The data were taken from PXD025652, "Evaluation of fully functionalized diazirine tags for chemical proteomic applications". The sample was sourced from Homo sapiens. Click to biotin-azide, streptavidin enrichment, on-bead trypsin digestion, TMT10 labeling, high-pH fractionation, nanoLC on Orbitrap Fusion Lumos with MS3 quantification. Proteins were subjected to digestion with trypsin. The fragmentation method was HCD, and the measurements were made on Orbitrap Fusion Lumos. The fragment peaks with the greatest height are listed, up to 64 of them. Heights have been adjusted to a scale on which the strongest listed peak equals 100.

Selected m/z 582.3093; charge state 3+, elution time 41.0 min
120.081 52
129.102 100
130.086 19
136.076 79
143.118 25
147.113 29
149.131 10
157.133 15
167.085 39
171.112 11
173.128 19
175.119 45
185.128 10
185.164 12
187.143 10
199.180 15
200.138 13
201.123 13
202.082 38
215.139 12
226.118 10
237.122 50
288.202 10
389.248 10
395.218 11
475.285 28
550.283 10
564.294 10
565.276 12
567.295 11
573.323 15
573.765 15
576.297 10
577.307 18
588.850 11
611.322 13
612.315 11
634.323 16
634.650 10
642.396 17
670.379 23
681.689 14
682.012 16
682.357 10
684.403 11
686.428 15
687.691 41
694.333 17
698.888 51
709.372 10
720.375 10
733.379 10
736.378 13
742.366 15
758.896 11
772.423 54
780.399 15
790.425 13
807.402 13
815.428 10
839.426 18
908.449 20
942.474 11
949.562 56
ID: SNFGYNIPLKHLADR
Posterior probability: 99%
Close rivals: -
Monoisotopic mass: 1743.9057 Da | Precursor mass error: +0.2 ppm | Explained intensity: 34% | Cleavages seen: 7 of 14 | Organism: Homo sapiens | Precursor neutral mass: 1743.906 Da | Stretches of unproven order: S1-N2, N6-I7, P8-K10, H11-D14
Fragment ions:
120.081 52 immonium F
129.102 100 ?
130.086 19 ?
136.076 79 immonium Y
143.118 25 ?
147.113 29 ?
149.131 10 ?
157.133 15 ?
167.085 39 ?
171.112 11 ?
173.128 19 ?
175.119 45 y1
185.128 10 ?
185.164 12 ?
187.143 10 ?
199.180 15 ?
200.138 13 ?
201.123 13 ?
202.082 38 b2
215.139 12 ?
226.118 10 ?
237.122 50 ?
288.202 10 ?
389.248 10 ?
395.218 11 ?
475.285 28 y8(2+)
550.283 10 ?
564.294 10 ?
565.276 12 ?
567.295 11 ?
573.323 15 ?
573.765 15 ?
576.297 10 p-H2O(3+)
577.307 18 ?
588.850 11 y10(2+)
611.322 13 y5
612.315 11 ?
634.323 16 ?
634.650 10 ?
642.396 17 ?
670.379 23 y11(2+)
681.689 14 ?
682.012 16 ?
682.357 10 ?
684.403 11 ?
686.428 15 ?
687.691 41 ?
694.333 17 ?
698.888 51 y12(2+)
709.372 10 ?
720.375 10 ?
733.379 10 ?
736.378 13 ?
742.366 15 ?
758.896 11 ?
772.423 54 y13(2+)
780.399 15 ?
790.425 13 ?
807.402 13 ?
815.428 10 ?
839.426 18 ?
908.449 20 ?
942.474 11 ?
949.562 56 y8